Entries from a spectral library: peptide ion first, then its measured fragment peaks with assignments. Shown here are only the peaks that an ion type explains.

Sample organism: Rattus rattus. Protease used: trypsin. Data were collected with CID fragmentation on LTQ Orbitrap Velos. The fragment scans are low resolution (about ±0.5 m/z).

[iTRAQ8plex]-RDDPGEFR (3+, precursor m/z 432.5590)
346.31 (rel. 1000) b3 2+
605.37 (rel. 427) y5
322.29 (rel. 161) y2
487.88 (rel. 120) b6 2+
606.34 (rel. 113) y5 isotope
288.83 (rel. 107) b2 2+
691.40 (rel. 32) b3
Probability correct: 99%

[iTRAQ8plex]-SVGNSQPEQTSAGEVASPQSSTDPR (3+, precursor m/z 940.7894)
1275.43 (rel. 1000) b23 2+
974.53 (rel. 966) y9 or b7
877.58 (rel. 947) b6
888.62 (rel. 630) b15 2+
1045.54 (rel. 413) y10
887.36 (rel. 393) y8
967.54 (rel. 366) b17 2+
956.58 (rel. 243) b7-H2O or y9-H2O
878.53 (rel. 222) b6 isotope
1231.63 (rel. 216) b9
839.09 (rel. 207) b14 2+
1027.60 (rel. 205) y10-H2O or y20-H2O 2+
272.32 (rel. 191) y2
958.82 (rel. 175) b17-H2O 2+
666.89 (rel. 162) b10 2+
737.00 (rel. 156) b12-H2O 2+
1103.68 (rel. 150) b8
1266.22 (rel. 148) b23-H2O 2+
1046.57 (rel. 142) y10 isotope
1123.93 (rel. 132) b20 2+
1847.12 (rel. 126) b16 or y18
1218.01 (rel. 126) b22 2+
1144.69 (rel. 119) y11
692.52 (rel. 118) y14-H2O 2+
859.61 (rel. 116) y17 2+ or b6-H2O
1332.79 (rel. 109) b10
1232.74 (rel. 105) b9 isotope
1490.90 (rel. 105) b12
1126.65 (rel. 104) y11-H2O
1776.06 (rel. 95) b15
1080.41 (rel. 92) b19 2+ or y21 2+
662.44 (rel. 85) y6 or b4
Probability correct: 99%

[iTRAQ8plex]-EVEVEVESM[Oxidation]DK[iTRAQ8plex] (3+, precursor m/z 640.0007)
890.57 (rel. 1000) b5
566.38 (rel. 939) y2
800.51 (rel. 617) y4
989.61 (rel. 540) b6
451.40 (rel. 491) y1
761.55 (rel. 448) b4
1118.61 (rel. 397) b7
713.45 (rel. 395) y3
495.47 (rel. 372) b6 2+
929.53 (rel. 359) y5
662.44 (rel. 357) b3
891.56 (rel. 330) b5 isotope
400.93 (rel. 265) y4 2+
445.87 (rel. 255) b5 2+
559.97 (rel. 212) b7 2+
990.61 (rel. 203) b6 isotope
1119.64 (rel. 186) b7 isotope
533.32 (rel. 172) b2
801.49 (rel. 154) y4 isotope
567.37 (rel. 153) y2 isotope
603.50 (rel. 135) b8 2+
514.72 (rel. 133) y6 2+
434.34 (rel. 124) b1
911.50 (rel. 121) y5-H2O
762.52 (rel. 114) b4 isotope
714.44 (rel. 100) y3 isotope
930.52 (rel. 94) y5 isotope
381.35 (rel. 90) b4 2+
465.28 (rel. 84) y5 2+
456.42 (rel. 79) y5-H2O 2+
663.45 (rel. 78) b3 isotope
594.30 (rel. 76) b8-H2O 2+
452.39 (rel. 74) y1 isotope
357.38 (rel. 70) y3 2+
1028.60 (rel. 64) y6
782.52 (rel. 63) y4-H2O
Probability correct: 99%

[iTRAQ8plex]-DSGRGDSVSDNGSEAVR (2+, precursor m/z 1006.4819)
797.19 (rel. 1000) y16 2+
732.51 (rel. 732) y7
1120.66 (rel. 643) y11
1280.71 (rel. 486) b10
892.60 (rel. 427) b6
1121.63 (rel. 235) y11 isotope
1281.73 (rel. 186) b10 isotope
733.51 (rel. 158) y7 isotope
715.48 (rel. 127) y7-NH3
1262.70 (rel. 115) b10-H2O
420.32 (rel. 112) b1
787.95 (rel. 96) y16-H2O 2+
1292.69 (rel. 90) y13
1102.62 (rel. 89) y11-H2O
893.61 (rel. 81) b6 isotope
1592.88 (rel. 70) y16
934.62 (rel. 58) y9
345.35 (rel. 51) y3
1667.80 (rel. 47) b14
716.54 (rel. 46) y7-NH3 isotope
874.60 (rel. 42) b6-H2O
1293.79 (rel. 41) y13 isotope
720.53 (rel. 41) b4
1574.90 (rel. 34) y16-H2O
830.50 (rel. 33) y8-NH3
1033.65 (rel. 31) y10
935.62 (rel. 29) y9 isotope
714.49 (rel. 28) y7-H2O
1593.88 (rel. 28) y16 isotope
847.56 (rel. 28) y8
Probability correct: 99%

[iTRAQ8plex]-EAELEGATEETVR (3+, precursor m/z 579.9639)
634.41 (rel. 1000) b3
747.54 (rel. 480) b4
733.12 (rel. 404) b11 2+
734.46 (rel. 397) y6
633.44 (rel. 396) y5
504.33 (rel. 386) y4
773.68 (rel. 335) b12-H2O 2+
502.90 (rel. 335) b7 2+
422.99 (rel. 334) y8-H2O 2+
467.43 (rel. 322) b6 2+
876.58 (rel. 285) b5
862.55 (rel. 262) y8
635.36 (rel. 218) b3 isotope
933.55 (rel. 213) b6
434.39 (rel. 208) b1
375.37 (rel. 192) y3
1004.60 (rel. 172) b7
274.29 (rel. 143) y2
973.52 (rel. 140) y9-H2O
735.47 (rel. 136) y6 isotope
682.61 (rel. 134) b10 2+
787.52 (rel. 128) y7-H2O
723.93 (rel. 117) b11-H2O 2+
877.56 (rel. 109) b5 isotope
748.54 (rel. 101) b4 isotope
863.52 (rel. 97) y8 isotope
805.55 (rel. 92) y7
394.47 (rel. 84) y7-H2O 2+
934.55 (rel. 82) b6 isotope
367.92 (rel. 72) y6 2+
175.15 (rel. 70) y1
716.51 (rel. 69) y6-H2O
Probability correct: 99%

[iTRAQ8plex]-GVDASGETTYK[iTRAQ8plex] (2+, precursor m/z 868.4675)
576.33 (rel. 1000) b3
1160.62 (rel. 862) y8
1161.59 (rel. 378) y8 isotope
451.37 (rel. 368) y1
920.55 (rel. 339) b7
1089.65 (rel. 296) y7
1275.63 (rel. 281) y9
614.50 (rel. 241) y2
791.61 (rel. 241) b6
734.36 (rel. 224) b5
362.29 (rel. 219) b1
647.45 (rel. 201) b4
1285.67 (rel. 191) b10
715.48 (rel. 188) y3
816.62 (rel. 164) y4
433.46 (rel. 154) a2 or y1-H2O
461.33 (rel. 153) b2
1267.64 (rel. 152) b10-H2O
577.32 (rel. 151) b3 isotope
921.61 (rel. 147) b7 isotope
1268.67 (rel. 129) b10-H2O isotope
1104.64 (rel. 128) b9-H2O
1374.73 (rel. 100) y10
1276.64 (rel. 96) y9 isotope
1090.66 (rel. 88) y7 isotope
Probability correct: 99%